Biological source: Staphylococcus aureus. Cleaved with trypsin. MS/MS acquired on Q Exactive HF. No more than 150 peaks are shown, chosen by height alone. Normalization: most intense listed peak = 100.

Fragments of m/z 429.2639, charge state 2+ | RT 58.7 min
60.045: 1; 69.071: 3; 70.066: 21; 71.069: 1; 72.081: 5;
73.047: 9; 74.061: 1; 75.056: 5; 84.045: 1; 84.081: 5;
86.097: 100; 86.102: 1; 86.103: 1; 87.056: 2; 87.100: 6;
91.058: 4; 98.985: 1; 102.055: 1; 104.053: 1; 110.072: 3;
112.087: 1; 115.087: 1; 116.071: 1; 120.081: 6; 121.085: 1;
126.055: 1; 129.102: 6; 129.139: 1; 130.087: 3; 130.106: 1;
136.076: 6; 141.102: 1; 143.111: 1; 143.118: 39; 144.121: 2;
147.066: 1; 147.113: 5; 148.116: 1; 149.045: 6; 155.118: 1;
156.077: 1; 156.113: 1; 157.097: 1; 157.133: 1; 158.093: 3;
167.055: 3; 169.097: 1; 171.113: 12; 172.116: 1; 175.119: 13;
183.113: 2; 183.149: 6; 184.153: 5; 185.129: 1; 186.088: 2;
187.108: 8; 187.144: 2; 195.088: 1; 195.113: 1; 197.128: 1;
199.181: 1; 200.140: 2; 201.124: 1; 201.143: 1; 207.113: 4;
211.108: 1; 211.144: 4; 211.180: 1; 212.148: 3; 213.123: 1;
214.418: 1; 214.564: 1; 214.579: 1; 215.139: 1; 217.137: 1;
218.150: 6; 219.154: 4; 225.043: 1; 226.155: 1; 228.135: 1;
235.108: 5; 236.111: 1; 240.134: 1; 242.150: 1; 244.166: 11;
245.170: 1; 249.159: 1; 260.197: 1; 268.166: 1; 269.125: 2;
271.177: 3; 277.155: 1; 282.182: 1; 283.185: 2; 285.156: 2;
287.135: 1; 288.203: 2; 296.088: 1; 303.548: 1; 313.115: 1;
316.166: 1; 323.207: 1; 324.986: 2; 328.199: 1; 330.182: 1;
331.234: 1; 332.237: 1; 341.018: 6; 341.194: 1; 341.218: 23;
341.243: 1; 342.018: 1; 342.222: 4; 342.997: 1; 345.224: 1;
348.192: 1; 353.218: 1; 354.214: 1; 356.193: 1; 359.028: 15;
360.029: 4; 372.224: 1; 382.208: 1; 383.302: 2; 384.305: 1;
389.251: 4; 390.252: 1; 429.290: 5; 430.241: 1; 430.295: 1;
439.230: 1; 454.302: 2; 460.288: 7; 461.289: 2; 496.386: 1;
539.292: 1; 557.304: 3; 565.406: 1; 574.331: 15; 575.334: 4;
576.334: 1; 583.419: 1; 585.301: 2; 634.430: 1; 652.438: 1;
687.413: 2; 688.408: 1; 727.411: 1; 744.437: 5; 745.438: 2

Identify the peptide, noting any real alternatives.
- LGINATIR [0.99]

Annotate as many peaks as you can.
74.061 → imm. T
86.097 → imm. L/I
87.056 → imm. N
112.087 → imm. R-17
143.118 → a2
144.121 → a2 iso1
158.093 → y1-17
171.113 → b2
172.116 → b2 iso1
175.119 → y1
186.088 → internal NA
187.144 → internal TI-28
197.128 → internal TI-18
200.140 → internal IN-28
215.139 → internal TI
228.135 → internal IN
269.125 → internal NAT-18
271.177 → y2-17
285.156 → internal GIN
287.135 → internal NAT
288.203 → y2
356.193 → internal GINA
372.224 → y3-17
389.251 → y3
390.252 → y3 iso1
460.288 → y4
461.289 → y4 iso1
557.304 → y5-17
574.331 → y5
575.334 → y5 iso1
576.334 → y5 iso2
687.413 → y6
727.411 → y7-17
744.437 → y7
745.438 → y7 iso1

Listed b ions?
b2.

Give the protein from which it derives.
Probable dual-specificity RNA methyltransferase RlmN (rlmN, Q99UQ0), residues 333 to 340.

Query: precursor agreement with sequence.
The calculated m/z is 429.2638, so the error is +0.2 ppm.

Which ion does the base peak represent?
Ion imm. L/I is the peak at m/z 86.097: the immonium ion of leucine or isoleucine.